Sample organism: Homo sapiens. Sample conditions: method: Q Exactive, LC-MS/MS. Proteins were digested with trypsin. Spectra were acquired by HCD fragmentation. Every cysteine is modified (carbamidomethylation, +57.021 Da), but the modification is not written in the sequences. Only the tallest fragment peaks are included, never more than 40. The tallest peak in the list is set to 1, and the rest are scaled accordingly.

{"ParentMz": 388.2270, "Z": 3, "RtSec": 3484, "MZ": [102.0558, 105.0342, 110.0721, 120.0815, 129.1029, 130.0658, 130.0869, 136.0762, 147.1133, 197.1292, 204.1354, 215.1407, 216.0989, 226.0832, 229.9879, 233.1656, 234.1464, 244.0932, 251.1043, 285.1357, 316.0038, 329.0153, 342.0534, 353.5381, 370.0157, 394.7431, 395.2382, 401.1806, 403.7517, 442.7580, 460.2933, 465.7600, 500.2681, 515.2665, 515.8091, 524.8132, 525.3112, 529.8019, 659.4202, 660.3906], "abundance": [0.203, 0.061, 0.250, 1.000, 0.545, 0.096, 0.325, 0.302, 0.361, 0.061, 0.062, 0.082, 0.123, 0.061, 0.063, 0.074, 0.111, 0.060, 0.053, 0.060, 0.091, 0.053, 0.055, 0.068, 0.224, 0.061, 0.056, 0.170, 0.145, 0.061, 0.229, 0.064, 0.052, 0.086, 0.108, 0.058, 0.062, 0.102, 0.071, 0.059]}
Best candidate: NELFKRLDK
Confidence: very strong
Mods: none | Formula: C52H87N15O15 | Matched intensity: 61% | Backbone bonds with an ion: 5 of 8 | Source protein: Hydroxyacyl-coenzyme A dehydrogenase, mitochondrial (HADH, Q16836) | Residues: 128-136 | Taxon: Homo sapiens | Residues the ladder does not order: K5-D8
Identified fragments: {"120.0815": "F immonium", "129.1029": "y1-H2O", "147.1133": "y1", "130.0869": "y1-NH3", "460.2933": "y7++", "102.0558": "E immonium", "403.7517": "y6++", "216.0989": "a2", "515.8091": "y8-H2O++", "659.4202": "y5", "525.3112": "y8++ 13C", "394.7431": "y6-H2O++", "226.0832": "b2-H2O", "442.7580": "b7-NH3++", "244.0932": "b2", "524.8132": "y8++", "395.2382": "y6-NH3++", "500.2681": "b8-NH3++"}